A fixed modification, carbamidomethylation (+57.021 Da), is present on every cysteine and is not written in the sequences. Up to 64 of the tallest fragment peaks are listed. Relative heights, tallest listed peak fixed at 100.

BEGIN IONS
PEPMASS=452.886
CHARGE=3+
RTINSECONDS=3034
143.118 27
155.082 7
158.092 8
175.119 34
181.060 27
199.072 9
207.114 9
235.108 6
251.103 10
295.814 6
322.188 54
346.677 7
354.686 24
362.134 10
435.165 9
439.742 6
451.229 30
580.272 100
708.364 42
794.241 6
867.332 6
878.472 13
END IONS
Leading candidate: EDYAGLKEEFR 0.99
Modifications: none
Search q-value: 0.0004
Source protein: Glutathione S-transferase omega-1 (GSTO1, P78417)
Location: 137-147
Species: Homo sapiens
Precursor neutral mass: 1355.636 Da
Explained peaks:
580.272  y4
322.188  y2
708.364  y5
175.119  y1
451.229  y3
354.686  y5 2+
878.472  y7
207.114  internal-YA-CO
158.092  y1-NH3
235.108  internal-YA
439.742  y7 2+

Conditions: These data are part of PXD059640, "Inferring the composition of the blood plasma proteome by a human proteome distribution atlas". This one is from Homo sapiens. Cleaved with trypsin. MS instrument: Q Exactive | fragmentation: HCD.